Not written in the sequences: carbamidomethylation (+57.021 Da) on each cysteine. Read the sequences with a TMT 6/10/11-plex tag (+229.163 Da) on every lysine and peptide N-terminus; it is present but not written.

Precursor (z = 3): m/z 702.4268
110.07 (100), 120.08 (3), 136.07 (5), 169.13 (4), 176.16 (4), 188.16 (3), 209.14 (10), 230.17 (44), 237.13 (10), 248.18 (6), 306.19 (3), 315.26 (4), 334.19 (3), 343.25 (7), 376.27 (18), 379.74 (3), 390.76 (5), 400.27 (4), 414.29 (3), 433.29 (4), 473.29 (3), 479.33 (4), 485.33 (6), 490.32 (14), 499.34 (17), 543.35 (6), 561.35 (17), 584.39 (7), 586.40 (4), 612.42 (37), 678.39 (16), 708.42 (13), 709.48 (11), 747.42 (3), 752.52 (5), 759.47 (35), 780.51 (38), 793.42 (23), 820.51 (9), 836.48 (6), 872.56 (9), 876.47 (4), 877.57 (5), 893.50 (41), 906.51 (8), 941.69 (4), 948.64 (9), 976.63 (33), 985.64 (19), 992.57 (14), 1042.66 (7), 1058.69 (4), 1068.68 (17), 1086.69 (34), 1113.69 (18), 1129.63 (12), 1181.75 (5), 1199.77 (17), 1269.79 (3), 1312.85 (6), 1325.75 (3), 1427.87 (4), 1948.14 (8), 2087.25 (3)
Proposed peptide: LGVLPAPVHVGQFANK [almost certain, 99%]
Elemental formula: C93[13C]8H163N23[15N]2O23
Calculated monoisotopic mass: 2104.2563 Da
Intensity explained: 63%
Protein: ribose-phosphate diphosphokinase (NEMVEDRAFT_v1g238966, A7RKP7)
Location: 29-44
Fragment annotation:
- Imm-H, 110.07
- Imm-F, 120.08
- int VH-CO, 209.14
- intact tag, 230.17
- int VH, 237.13
- a1, 315.26
- int PVH, 334.19
- b1, 343.25
- y1, 376.27
- b2, 400.27
- y2-NH3, 473.29
- y2, 490.32
- b3, 499.34
- y3, 561.35
- b4, 612.42
- y4, 708.42
- b5, 709.48
- y12^2, 747.42
- a6, 752.52
- b6, 780.51
- y5, 836.48
- y6-NH3, 876.47
- b7, 877.57
- y6, 893.50
- a8, 948.64
- b8, 976.63
- y7, 992.57
- b9, 1113.69
- y8, 1129.63
- b11, 1269.79
- y10, 1325.75

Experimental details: Sample origin: Nematostella vectensis. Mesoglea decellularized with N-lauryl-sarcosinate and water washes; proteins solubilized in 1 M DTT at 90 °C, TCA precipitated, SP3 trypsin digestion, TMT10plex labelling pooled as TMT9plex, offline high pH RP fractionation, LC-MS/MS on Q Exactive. Peptides were produced with trypsin as the protease. Mass spectrometer: Q Exactive.